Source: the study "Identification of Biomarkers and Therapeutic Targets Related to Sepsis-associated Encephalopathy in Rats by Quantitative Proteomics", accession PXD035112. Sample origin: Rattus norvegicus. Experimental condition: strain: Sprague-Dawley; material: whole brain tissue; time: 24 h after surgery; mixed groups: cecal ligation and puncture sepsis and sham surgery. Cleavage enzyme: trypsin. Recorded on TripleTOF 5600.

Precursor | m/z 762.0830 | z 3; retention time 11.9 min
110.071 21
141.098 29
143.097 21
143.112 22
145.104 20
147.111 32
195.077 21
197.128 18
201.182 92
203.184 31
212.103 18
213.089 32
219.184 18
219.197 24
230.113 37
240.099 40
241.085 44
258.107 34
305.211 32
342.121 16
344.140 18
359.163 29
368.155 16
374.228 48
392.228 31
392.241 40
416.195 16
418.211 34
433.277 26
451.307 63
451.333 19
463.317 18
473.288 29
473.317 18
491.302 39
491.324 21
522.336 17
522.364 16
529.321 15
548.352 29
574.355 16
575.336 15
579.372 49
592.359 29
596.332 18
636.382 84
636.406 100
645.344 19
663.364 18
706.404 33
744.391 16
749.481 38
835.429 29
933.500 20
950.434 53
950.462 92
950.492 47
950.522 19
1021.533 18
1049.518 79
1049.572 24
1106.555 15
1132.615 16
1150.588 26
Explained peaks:
y2	522.364
y3	579.372
y4	636.406
y5	749.481
b1	392.241
b3	592.359
b4	706.404
b6	950.462
b8	1150.588
b3-18	574.355
a2	463.317
tag ion	305.211
Best match: (itraq8)-SVTNEDVTQEQLGGAK(itraq8) (near certain)
Modified residues: an iTRAQ 8-plex tag on the N-terminus and an iTRAQ 8-plex tag on K16 | Intensity explained: 24% | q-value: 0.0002 | Protein: Propionyl-CoA carboxylase beta chain, mitochondrial (Pccb, P07633) | Protein's organism: Rattus norvegicus | Neutral mass: 2283.227 Da